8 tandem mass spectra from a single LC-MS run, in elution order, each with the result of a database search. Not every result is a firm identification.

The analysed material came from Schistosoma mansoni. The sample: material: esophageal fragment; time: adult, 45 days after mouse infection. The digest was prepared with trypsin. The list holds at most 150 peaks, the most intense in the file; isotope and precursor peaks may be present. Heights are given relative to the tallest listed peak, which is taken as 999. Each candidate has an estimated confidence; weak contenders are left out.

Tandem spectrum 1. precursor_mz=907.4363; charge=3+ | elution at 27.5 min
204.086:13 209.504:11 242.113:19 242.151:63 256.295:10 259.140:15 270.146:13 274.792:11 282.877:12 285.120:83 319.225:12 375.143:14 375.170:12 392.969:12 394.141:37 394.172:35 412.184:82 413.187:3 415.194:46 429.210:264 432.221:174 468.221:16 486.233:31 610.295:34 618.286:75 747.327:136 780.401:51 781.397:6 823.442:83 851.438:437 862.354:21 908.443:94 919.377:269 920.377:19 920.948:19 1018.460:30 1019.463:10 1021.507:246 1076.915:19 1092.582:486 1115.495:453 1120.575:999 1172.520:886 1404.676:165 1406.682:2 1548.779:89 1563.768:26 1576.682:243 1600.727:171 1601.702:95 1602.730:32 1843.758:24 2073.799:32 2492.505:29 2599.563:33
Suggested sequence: RGPP(+15.99)GEIGAP(+15.99)GVP(+15.99)GNKGP(+15.99)VGDEGEP(+15.99)GSR
Estimated confidence: 0.35
Other possibilities: n/a
Observed mass: 2719.287 Da
Marked peaks: int GAP(+15.99) at 242.113, int IGA at 242.151, int P(+15.99)GV at 270.146, int P(+15.99)GN at 285.120, y4-NH3 at 415.194, y4 at 432.221, b6 at 610.295, y6 at 618.286, y7 at 747.327, b8 at 780.401, b8 isotope at 781.397, a9 at 823.442, b9 at 851.438, y8 at 862.354, y9 at 919.377, y9 isotope at 920.377, b11 at 1021.507, a12 at 1092.582, b12 at 1120.575, b15 at 1404.676, y16 at 1600.727

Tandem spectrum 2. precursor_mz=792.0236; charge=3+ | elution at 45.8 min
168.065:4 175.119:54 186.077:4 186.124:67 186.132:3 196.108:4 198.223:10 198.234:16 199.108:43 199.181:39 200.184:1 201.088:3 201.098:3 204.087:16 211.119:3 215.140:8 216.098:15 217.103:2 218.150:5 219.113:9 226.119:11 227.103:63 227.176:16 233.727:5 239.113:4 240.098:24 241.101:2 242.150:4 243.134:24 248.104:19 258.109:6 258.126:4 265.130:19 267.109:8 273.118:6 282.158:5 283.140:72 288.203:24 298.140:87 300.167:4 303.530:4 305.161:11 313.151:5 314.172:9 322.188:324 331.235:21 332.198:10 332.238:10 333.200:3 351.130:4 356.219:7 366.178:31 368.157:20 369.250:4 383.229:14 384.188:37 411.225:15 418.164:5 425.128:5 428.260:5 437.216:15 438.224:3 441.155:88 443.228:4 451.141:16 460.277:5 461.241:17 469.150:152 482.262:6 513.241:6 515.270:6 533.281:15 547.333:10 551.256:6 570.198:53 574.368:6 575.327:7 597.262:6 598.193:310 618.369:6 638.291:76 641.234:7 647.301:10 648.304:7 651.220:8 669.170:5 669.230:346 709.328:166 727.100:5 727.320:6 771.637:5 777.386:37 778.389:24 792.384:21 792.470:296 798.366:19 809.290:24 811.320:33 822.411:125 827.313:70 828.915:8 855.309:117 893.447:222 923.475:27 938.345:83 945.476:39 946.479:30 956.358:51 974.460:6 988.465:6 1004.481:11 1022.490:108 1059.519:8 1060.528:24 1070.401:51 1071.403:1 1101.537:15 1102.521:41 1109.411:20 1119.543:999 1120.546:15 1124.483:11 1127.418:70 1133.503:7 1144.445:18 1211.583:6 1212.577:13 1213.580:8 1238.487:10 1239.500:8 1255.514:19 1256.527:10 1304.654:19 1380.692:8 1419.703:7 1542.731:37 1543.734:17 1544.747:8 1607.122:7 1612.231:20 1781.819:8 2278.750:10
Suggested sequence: C(+39.99)STHEAWTNGKPEALASNDFR
Estimated confidence: 0.70
Other possibilities: n/a
Observed mass: 2373.049 Da
Marked peaks: y1 at 175.119, int GK at 186.124, int PE-CO at 199.108, int EA at 201.088, int TH-CO at 211.119, int TN at 216.098, int TN isotope at 217.103, y3(2+) at 219.113, int PE at 227.103, int TH at 239.113, int AW at 258.126, int HE at 267.109, int TNG at 273.118, int PEA at 298.140, int NGK at 300.167, y2-NH3 at 305.161, int EAL at 314.172, y2 at 322.188, int THE at 368.157, int PEAL at 411.225, y3 at 437.216, y3 isotope at 438.224, a4 at 441.155, b4-H2O at 451.141, b4 at 469.150, int PEALA at 482.262, y4 at 551.256, a5 at 570.198, b5 at 598.193, y5 at 638.291, a6 at 641.234, b6-H2O at 651.220, b6 at 669.230, y6 at 709.328, y7 at 822.411, a7 at 827.313, b7 at 855.309, y8 at 893.447, b8-H2O at 938.345, b8 at 956.358, y9-H2O at 1004.481, y9 at 1022.490, b9 at 1070.401, b9 isotope at 1071.403, y10-H2O at 1101.537, y10-NH3 at 1102.521, b10-H2O at 1109.411, y10 at 1119.543, y10 isotope at 1120.546, b10 at 1127.418, b11-NH3 at 1238.487, b11-NH3 isotope at 1239.500, b11 at 1255.514, b11 isotope at 1256.527, y12 at 1304.654

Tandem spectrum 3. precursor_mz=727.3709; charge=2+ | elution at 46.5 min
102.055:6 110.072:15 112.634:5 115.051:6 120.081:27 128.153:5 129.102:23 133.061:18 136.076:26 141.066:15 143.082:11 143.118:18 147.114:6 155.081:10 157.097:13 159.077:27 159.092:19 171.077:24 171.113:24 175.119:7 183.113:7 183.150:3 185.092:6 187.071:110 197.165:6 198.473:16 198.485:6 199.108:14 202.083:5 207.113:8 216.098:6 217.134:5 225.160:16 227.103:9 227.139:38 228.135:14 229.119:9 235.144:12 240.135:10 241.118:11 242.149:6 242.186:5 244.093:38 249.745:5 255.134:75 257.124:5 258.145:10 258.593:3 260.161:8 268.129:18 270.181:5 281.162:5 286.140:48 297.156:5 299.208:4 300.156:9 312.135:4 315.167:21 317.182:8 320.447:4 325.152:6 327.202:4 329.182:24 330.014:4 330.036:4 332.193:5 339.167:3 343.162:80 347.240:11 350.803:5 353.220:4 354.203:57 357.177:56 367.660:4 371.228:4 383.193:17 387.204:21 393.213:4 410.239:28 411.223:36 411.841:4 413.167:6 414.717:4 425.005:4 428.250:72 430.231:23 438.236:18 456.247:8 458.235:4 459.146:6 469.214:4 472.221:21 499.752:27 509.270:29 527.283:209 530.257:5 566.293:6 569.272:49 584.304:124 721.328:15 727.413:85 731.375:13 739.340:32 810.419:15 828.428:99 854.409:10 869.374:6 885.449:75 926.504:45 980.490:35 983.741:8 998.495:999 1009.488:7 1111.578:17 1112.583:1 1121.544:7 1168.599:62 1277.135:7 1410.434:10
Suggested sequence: GEVGLP(+15.99)GPFGPP(+15.99)GP(+15.99)K
Estimated confidence: 0.65
Other possibilities: GEVGLP(+15.99)GPFGP(+15.99)P(+15.99)GPK (confidence 0.05)
Same sequence; the site is what is uncertain.
Observed mass: 1452.727 Da
Marked peaks (best match): imm. E at 102.055, imm. F at 120.081, y1-H2O at 129.102, int P(+15.99)G-CO at 143.082, int GL-CO at 143.118, y1 at 147.114, int GP at 155.081, int VG at 157.097, a2 at 159.077, int P(+15.99)G at 171.077, int GL at 171.113, b2 at 187.071, int LP(+15.99) at 227.139, int EV at 229.119, y2-H2O at 242.149, a3 at 258.145, y2 at 260.161, b3-H2O at 268.129, int VGL at 270.181, b3 at 286.140, y3-NH3 at 300.156, a4 at 315.167, y3 at 317.182, b4-H2O at 325.152, b4 at 343.162, y8(2+) at 414.717, a5 at 428.250, y4 at 430.231, b5-H2O at 438.236, b5 at 456.247, int P(+15.99)GPFG at 472.221, y10(2+) at 499.752, y5 at 527.283, int P(+15.99)GPFGP at 569.272, y6 at 584.304, y7 at 731.375, y8 at 828.428, y9 at 885.449, y10 at 998.495, y11 at 1111.578, y11 isotope at 1112.583, y12 at 1168.599

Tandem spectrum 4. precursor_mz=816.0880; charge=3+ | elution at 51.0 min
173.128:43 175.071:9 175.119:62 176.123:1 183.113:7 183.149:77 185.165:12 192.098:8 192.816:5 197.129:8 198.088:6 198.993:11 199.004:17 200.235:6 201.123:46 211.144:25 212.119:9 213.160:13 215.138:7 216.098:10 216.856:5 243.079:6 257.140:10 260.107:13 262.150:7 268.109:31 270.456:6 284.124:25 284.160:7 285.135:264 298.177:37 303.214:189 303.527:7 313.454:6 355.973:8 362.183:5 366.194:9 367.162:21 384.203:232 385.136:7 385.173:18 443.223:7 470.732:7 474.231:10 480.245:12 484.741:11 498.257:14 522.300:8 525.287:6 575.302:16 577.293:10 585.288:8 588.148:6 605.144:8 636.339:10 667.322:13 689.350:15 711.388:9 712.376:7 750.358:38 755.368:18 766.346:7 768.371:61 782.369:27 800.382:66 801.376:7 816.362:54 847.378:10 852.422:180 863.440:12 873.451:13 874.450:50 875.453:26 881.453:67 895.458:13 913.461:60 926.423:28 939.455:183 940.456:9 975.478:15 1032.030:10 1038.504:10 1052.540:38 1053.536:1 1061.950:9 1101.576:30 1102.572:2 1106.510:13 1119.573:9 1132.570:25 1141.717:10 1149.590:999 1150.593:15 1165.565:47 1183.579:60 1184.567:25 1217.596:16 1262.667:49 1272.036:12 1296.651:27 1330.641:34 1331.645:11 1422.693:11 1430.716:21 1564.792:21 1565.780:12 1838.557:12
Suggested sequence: FHVPGETISSQIPISPSYSDKR as its M+1 isotope
Estimated confidence: 0.99
Other possibilities: n/a
Theoretical neutral mass: 2444.2336 Da
Intensity explained: 76%
Observed mass: 2445.242 Da (M+1 peak)
Stretches of unproven order: F1-H2, P4-E6, S10-Q11, S17-D20
Marked peaks: int IS-CO at 173.128, int SS at 175.071, y1 at 175.119, y1 isotope at 176.123, int IS-H2O at 183.113, int IP-CO at 183.149, int VP at 197.129, int SQ-H2O at 198.088, int IS at 201.123, int IP at 211.144, int TI at 215.138, int SQ at 216.098, a2 at 257.140, int PGE at 284.124, b2 at 285.135, int PIS at 298.177, y2 at 303.214, b3-H2O at 366.194, b3 at 384.203, int PGET at 385.173, b9(2+) at 484.741, int PGETI at 498.257, y10(2+) at 575.302, int PGETIS at 585.288, b6 at 667.322, b7-H2O at 750.358, y6 at 755.368, b7 at 768.371, y7 at 852.422, b8-H2O at 863.440, b8 at 881.453, y8 at 939.455, y8 isotope at 940.456, y9 at 1052.540, y9 isotope at 1053.536, y10-NH3 at 1132.570, y10 at 1149.590, y10 isotope at 1150.593, b11-H2O at 1165.565, b11 at 1183.579, y11 at 1262.667, b12 at 1296.651, y14 at 1564.792

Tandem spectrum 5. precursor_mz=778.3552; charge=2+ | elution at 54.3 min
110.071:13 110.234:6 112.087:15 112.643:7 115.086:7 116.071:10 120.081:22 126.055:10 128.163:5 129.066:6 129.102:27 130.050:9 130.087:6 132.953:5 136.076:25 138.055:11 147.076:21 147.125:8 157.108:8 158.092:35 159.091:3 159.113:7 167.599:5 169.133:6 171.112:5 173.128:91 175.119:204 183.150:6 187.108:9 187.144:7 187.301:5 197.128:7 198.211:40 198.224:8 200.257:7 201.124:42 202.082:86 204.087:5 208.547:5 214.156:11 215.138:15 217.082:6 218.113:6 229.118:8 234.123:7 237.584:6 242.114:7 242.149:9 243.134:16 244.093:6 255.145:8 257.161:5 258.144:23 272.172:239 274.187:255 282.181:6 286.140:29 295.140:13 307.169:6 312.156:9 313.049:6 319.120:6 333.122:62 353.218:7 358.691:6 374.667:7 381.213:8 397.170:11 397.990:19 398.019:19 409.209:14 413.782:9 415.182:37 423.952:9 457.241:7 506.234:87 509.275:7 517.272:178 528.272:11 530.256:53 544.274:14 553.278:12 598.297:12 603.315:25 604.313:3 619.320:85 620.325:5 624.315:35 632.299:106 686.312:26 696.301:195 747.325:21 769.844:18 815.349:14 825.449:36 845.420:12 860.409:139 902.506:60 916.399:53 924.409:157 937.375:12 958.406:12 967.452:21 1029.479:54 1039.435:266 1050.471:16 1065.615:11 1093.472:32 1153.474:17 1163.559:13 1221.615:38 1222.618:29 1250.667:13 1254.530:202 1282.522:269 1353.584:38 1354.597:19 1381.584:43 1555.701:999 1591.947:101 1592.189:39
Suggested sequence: SNMIIDLDDNEVR plus a sodium ion in place of a proton (+21.982 Da), site not determined
Estimated confidence: 0.90
Other possibilities: n/a
Observed mass: 1554.696 Da
Marked peaks: imm. R-NH3 at 112.087, y1-H2O at 157.108, y1-NH3 at 158.092, y1 at 175.119, int LD-CO at 201.124, b2 at 202.082, int LD at 229.118, int NE at 244.093, y2-NH3 at 257.161, y2 at 274.187, b3 at 333.122, y4 at 517.272, y5 at 632.299, b6 at 696.301, y6 at 747.325, prec-NH3(2+) at 769.844, y7 at 860.409, b8 at 924.409, b9 at 1039.435, y9-NH3 at 1093.472, b10 at 1153.474, a11 at 1254.530, b11 at 1282.522, b12 at 1381.584, prec at 1555.701

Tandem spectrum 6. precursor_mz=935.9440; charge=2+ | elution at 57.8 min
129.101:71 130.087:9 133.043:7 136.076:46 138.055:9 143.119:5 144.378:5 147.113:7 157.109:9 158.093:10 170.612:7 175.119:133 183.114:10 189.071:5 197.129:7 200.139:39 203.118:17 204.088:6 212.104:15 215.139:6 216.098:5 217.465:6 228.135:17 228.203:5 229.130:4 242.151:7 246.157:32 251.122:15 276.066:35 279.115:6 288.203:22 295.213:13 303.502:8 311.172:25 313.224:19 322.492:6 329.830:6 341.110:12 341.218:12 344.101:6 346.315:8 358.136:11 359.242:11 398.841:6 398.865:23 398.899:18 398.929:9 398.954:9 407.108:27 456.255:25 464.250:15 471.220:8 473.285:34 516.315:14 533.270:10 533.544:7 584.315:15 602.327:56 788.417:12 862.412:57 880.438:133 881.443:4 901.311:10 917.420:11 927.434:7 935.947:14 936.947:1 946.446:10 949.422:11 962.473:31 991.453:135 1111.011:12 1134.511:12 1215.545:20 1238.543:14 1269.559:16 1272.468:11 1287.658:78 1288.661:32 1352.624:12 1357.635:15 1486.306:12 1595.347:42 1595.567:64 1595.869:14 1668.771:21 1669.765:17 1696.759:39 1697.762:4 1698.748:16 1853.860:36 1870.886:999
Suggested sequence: AKLESTLDEMEENLAR and a sodium ion in place of a proton (+21.982 Da), position not fixed by the fragments
Estimated confidence: 0.90
Other possibilities: n/a
Observed mass: 1869.873 Da
Marked peaks: y1-H2O at 157.109, y1-NH3 at 158.093, y1 at 175.119, b2-NH3 at 183.114, b2 at 200.139, y2-NH3 at 229.130, y2 at 246.157, b3-H2O at 295.213, b3 at 313.224, y3 at 359.242, y4-NH3 at 456.255, b4 at 464.250, y4 at 473.285, b5-H2O at 533.270, y5-H2O at 584.315, y5 at 602.327, y7 at 862.412, b8 at 880.438, b8 isotope at 881.443, prec-NH3(2+) at 927.434, prec(2+) at 935.947, y8 at 991.453, b11 at 1269.559, a15 at 1668.771, a15 isotope at 1669.765, b15 at 1696.759, b15 isotope at 1697.762, prec at 1870.886

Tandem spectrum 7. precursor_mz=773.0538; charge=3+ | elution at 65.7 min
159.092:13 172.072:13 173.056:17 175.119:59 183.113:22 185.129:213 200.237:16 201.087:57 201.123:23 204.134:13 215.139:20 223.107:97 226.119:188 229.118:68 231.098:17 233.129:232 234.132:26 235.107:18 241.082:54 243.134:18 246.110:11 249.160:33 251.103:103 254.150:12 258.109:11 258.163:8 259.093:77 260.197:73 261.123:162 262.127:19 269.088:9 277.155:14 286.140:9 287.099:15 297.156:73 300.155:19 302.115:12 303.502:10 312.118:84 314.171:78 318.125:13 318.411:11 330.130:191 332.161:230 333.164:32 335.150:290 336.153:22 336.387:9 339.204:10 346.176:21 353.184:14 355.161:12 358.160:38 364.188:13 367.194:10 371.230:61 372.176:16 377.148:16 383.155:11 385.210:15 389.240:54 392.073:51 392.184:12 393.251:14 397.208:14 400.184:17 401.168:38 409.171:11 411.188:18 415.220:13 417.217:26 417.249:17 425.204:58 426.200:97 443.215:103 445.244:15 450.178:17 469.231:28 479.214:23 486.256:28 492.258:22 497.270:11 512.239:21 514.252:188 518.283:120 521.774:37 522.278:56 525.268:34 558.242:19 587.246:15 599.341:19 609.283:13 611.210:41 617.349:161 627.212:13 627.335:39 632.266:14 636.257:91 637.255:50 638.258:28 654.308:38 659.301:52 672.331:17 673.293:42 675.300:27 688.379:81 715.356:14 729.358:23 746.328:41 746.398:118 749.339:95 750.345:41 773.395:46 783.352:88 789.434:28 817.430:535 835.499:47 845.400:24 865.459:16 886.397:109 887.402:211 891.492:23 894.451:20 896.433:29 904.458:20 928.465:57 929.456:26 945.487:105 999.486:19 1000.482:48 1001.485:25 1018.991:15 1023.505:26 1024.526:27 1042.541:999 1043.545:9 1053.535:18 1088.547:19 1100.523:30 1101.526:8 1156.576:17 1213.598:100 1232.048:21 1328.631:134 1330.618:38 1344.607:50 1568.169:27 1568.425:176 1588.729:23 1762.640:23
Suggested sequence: LAPYAITGSVDQTIHIWDC(+57.02)R as its M+1 isotope
Estimated confidence: 0.80
Other possibilities: LAPYAITGSVDQ(+0.98)TIHIWDC(+57.02)R (confidence 0.10)
Either deamidation, or the instrument picked a heavier isotope.
Observed mass: 2316.140 Da (M+1 peak)
Marked peaks (best match): imm. W at 159.092, y1 at 175.119, b2 at 185.129, y2-NH3 at 318.125, y2 at 335.150, y2 isotope at 336.153, a4 at 417.249, b4 at 445.244, y3 at 450.178, y4 at 636.257, y4 isotope at 637.255, y4 2nd isotope at 638.258, y5 at 749.339, y5 isotope at 750.345, y6 at 886.397, y6 isotope at 887.402, y7 at 999.486, y7 isotope at 1000.482, y7 2nd isotope at 1001.485, y8 at 1100.523, y8 isotope at 1101.526

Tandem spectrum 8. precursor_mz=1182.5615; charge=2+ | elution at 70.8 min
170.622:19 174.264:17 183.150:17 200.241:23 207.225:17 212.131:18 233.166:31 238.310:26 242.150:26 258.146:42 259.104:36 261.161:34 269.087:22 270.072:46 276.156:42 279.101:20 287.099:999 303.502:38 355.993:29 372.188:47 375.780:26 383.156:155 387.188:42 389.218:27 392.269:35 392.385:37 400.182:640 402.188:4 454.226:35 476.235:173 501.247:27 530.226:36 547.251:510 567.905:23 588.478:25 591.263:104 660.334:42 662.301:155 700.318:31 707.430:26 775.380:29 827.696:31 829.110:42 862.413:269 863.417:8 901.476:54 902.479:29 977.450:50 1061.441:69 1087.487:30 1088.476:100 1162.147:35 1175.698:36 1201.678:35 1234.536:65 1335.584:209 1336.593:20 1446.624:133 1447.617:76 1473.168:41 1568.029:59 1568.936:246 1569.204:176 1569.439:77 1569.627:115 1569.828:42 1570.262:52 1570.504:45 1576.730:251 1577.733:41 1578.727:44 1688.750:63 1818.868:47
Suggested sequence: (+57.02)-NDLFLQLQTEQDSLADAEEK
Estimated confidence: 0.75
Other possibilities: n/a
Observed mass: 2363.108 Da
Marked peaks: int LF-CO at 233.166, int LQ at 242.150, y2-H2O at 258.146, a2 at 259.104, int LF at 261.161, b2-H2O at 269.087, b2-NH3 at 270.072, y2 at 276.156, b2 at 287.099, a3 at 372.188, b3-NH3 at 383.156, y3-H2O at 387.188, int FLQ at 389.218, b3 at 400.182, y4 at 476.235, b4-NH3 at 530.226, b4 at 547.251, y5 at 591.263, b5 at 660.334, y6 at 662.301, y7 at 775.380, y8 at 862.413, y8 isotope at 863.417, b7 at 901.476, b7 isotope at 902.479, y9 at 977.450, y10-H2O at 1087.487, y10-NH3 at 1088.476, y11 at 1234.536, y12 at 1335.584, y12 isotope at 1336.593, y13-NH3 at 1446.624, y13-NH3 isotope at 1447.617, y14 at 1576.730, y14 isotope at 1577.733, y14 2nd isotope at 1578.727